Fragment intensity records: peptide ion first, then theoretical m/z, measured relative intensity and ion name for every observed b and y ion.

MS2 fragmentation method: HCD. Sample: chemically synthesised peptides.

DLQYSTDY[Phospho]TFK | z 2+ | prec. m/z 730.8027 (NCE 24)
(147.113, 4) y1,
(229.118, 28) b2,
(294.181, 3) y2,
(357.177, 56) b3,
(395.229, 5) y3,
(471.186, 7) y7++,
(520.240, 18) b4,
(552.718, 1) y8++,
(607.272, 5) b5,
(616.747, 35) y9++,
(638.259, 9) y4,
(673.289, 2) y10++,
(753.286, 13) y5,
(854.333, 29) y6,
(941.365, 83) y7,
(1104.429, 100) y8,
(1232.487, 4) y9

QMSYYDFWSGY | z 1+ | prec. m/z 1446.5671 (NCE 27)
(260.106, 45) b2,
(347.138, 53) b3,
(510.202, 39) b4,
(512.214, 47) y4,
(659.282, 27) y5,
(673.265, 22) b5,
(788.292, 78) b6,
(935.360, 100) b7,
(937.373, 27) y7,
(1121.440, 75) b8,
(1208.472, 75) b9,
(1265.493, 18) b10

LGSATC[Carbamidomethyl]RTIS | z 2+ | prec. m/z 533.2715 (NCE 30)
(106.050, 11) y1,
(171.113, 50) b2,
(219.134, 13) y2,
(258.145, 24) b3,
(320.182, 3) y3,
(329.182, 8) b4,
(369.184, 7) y6++,
(424.208, 20) b8++,
(448.219, 20) y8++,
(476.283, 7) y4,
(480.750, 8) b9++,
(636.313, 40) y5,
(737.361, 100) y6,
(746.361, 8) b7,
(808.398, 41) y7,
(847.409, 43) b8,
(895.430, 56) y8,
(952.452, 88) y9,
(960.493, 6) b9

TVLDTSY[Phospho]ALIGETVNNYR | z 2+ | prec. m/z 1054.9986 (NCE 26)
(175.119, 8) y1,
(201.123, 11) b2,
(338.182, 2) y2,
(429.234, 2) b4,
(452.225, 3) y3,
(530.282, 2) b5,
(566.268, 12) y4,
(665.337, 4) y5,
(766.384, 16) y6,
(860.344, 2) b7,
(895.427, 11) y7,
(931.381, 12) b8,
(952.448, 100) y8,
(954.941, 3) y16++,
(1044.465, 14) b9,
(1065.532, 36) y9,
(1157.549, 10) b10,
(1178.616, 16) y10,
(1249.654, 18) y11,
(1492.683, 9) y12,
(1579.715, 8) y13,
(1680.763, 3) y14

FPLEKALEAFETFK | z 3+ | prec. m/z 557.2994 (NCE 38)
(147.113, 78) y1,
(245.128, 31) b2,
(294.181, 78) y2,
(336.174, 2) y5++,
(358.213, 8) b3,
(395.229, 88) y3,
(464.761, 2) b8++,
(487.255, 15) b4,
(500.279, 7) b9++,
(524.271, 59) y4,
(592.322, 40) y10++,
(656.843, 13) y11++,
(671.340, 77) y5,
(686.387, 12) b6,
(713.385, 21) y12++,
(742.377, 100) y6,
(761.911, 13) y13++,
(762.393, 12) b13++,
(799.471, 2) b7,
(871.420, 75) y7,
(928.514, 3) b8,
(984.504, 59) y8,
(999.551, 13) b9,
(1055.541, 75) y9,
(1183.636, 24) y10,
(1312.678, 7) y11

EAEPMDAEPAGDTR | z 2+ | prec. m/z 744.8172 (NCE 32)
(175.119, 3) y1,
(201.087, 16) b2,
(276.167, 54) y2,
(330.130, 4) b3,
(448.215, 4) y4,
(519.252, 3) y5,
(580.256, 34) y11++,
(616.305, 100) y6,
(673.250, 2) b6,
(745.348, 25) y7,
(816.385, 31) y8,
(873.329, 1) b8,
(931.412, 41) y9,
(1062.452, 19) y10,
(1159.505, 54) y11,
(1288.547, 2) y12

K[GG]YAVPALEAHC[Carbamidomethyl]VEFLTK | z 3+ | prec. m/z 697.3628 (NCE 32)
(136.074, 33) imm. Y,
(147.113, 23) y1,
(248.160, 31) y2,
(361.245, 6) y3,
(406.208, 12) b2,
(477.246, 24) b3,
(508.313, 10) y4,
(517.260, 12) y8++,
(529.287, 3) b9++,
(552.779, 5) y9++,
(576.314, 24) b4,
(617.300, 4) y10++,
(637.356, 5) y5,
(673.842, 15) y11++,
(709.361, 8) y12++,
(727.366, 3) b12++,
(736.424, 7) y6,
(744.404, 9) b6,
(757.887, 100) y13++,
(791.888, 5) b13++,
(807.421, 13) y14++,
(842.940, 17) y15++,
(857.488, 3) b7,
(865.422, 6) b14++,
(896.455, 18) y7,
(924.472, 10) y16++,
(972.488, 6) b16++,
(1033.514, 18) y8,
(1104.551, 13) y9,
(1233.593, 8) y10,
(1346.677, 4) y11,
(1417.714, 4) y12,
(1514.767, 9) y13

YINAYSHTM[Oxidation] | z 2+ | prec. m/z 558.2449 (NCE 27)
(166.053, 3) y1,
(267.101, 3) y2,
(277.155, 23) b2,
(391.198, 10) b3,
(404.160, 7) y3,
(420.171, 2) y7++,
(462.235, 3) b4,
(476.713, 2) y8++,
(491.192, 11) y4,
(654.255, 20) y5,
(725.292, 18) y6,
(839.335, 100) y7,
(952.419, 7) y8

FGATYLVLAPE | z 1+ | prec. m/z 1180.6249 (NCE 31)
(205.097, 13) b2,
(245.113, 76) y2,
(276.134, 31) b3,
(316.150, 14) y3,
(377.182, 42) b4,
(540.245, 46) b5,
(653.329, 100) b6,
(752.398, 78) b7,
(865.482, 31) b8,
(936.519, 14) b9

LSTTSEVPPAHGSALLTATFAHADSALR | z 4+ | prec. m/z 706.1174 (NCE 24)
(201.123, 10) b2,
(385.201, 10) y7++,
(403.219, 2) b4,
(446.272, 2) y4,
(490.251, 2) b5,
(544.778, 2) y10++,
(561.299, 1) y5,
(613.655, 1) y18+++,
(619.293, 2) b6,
(630.820, 4) y12++,
(632.336, 4) y6,
(669.685, 4) y20+++,
(687.362, 2) y13++,
(702.036, 100) y21+++,
(718.362, 4) b7,
(735.059, 21) y22+++,
(743.904, 1) y14++,
(769.395, 4) y7,
(778.073, 11) y23+++,
(779.423, 2) y15++,
(807.084, 35) y24+++,
(822.939, 2) y16++,
(840.432, 2) y8,
(840.766, 19) y25+++,
(851.450, 4) y17++,
(874.449, 15) y26+++,
(903.459, 10) y27+++,
(919.979, 1) y18++,
(955.498, 1) y19++,
(987.501, 1) y9,
(1004.024, 4) y20++,
(1052.550, 15) y21++

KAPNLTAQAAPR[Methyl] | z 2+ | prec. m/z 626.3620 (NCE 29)
(189.135, 2) y1,
(200.139, 8) b2,
(286.187, 6) y2,
(357.224, 6) y3,
(428.262, 7) y4,
(526.796, 100) y10++,
(556.320, 10) y5,
(562.315, 18) y11++,
(627.357, 15) y6,
(728.405, 26) y7,
(841.489, 15) y8,
(955.532, 8) y9,
(966.537, 3) b10,
(1052.585, 34) y10,
(1123.622, 11) y11

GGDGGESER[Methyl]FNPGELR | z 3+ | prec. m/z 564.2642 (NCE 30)
(115.050, 17) b2,
(175.119, 3) y1,
(230.077, 20) b3,
(286.164, 12) y5++,
(287.099, 5) b4,
(288.203, 13) y2,
(344.120, 2) b5,
(417.246, 1) y3,
(473.163, 1) b6,
(474.267, 6) y4,
(501.778, 8) y8++,
(566.299, 12) y9++,
(571.320, 26) y5,
(609.815, 79) y10++,
(674.336, 35) y11++,
(685.363, 4) y6,
(702.847, 62) y12++,
(731.358, 100) y13++,
(788.871, 32) y14++,
(832.431, 3) y7,
(1006.422, 2) b10,
(1120.465, 2) b11